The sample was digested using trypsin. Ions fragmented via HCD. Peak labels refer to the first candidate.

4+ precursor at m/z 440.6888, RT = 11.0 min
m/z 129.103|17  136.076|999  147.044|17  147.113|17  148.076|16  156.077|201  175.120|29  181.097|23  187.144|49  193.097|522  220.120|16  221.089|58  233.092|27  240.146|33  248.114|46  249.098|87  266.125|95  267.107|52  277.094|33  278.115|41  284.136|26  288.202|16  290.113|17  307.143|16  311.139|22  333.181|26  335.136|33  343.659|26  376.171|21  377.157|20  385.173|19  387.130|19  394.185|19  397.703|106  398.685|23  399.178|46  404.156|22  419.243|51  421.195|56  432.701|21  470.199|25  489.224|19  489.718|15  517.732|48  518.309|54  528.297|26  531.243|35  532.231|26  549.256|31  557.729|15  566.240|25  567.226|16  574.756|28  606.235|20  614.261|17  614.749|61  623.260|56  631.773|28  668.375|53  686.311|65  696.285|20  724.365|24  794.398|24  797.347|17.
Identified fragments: 156.077 -> y1 | 284.136 -> y2 | 421.195 -> y3 | 549.256 -> y4 | 686.311 -> y5 | 343.659 -> y5++ | 489.224 -> y7++ | 517.732 -> y8++ | 574.756 -> y9++ | 631.773 -> y10++ | 221.089 -> b2 | 278.115 -> b3 | 335.136 -> b4 | 266.125 -> y2-H2O | 267.107 -> y2-NH3 | 531.243 -> y4-H2O | 532.231 -> y4-NH3 | 797.347 -> y6-NH3 | 399.178 -> y6-NH3++ | 566.240 -> y9-NH3++ | 623.260 -> y10-NH3++ | 193.097 -> a2 | 307.143 -> a4 | 394.185 -> internal QHQ | 136.076 -> imm. Y
Top hit: GYGGYNNGYQHQHQH (confidence 99%)
Formula: C76H98N26O24 | Theoretical neutral mass: 1758.7247 Da | Precursor error: +0.8 ppm | Share of listed intensity explained: 69% | Bond coverage: 12 of 14 | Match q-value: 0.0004 | Residues whose order the peaks leave open: G1-Y2, Y9-Q10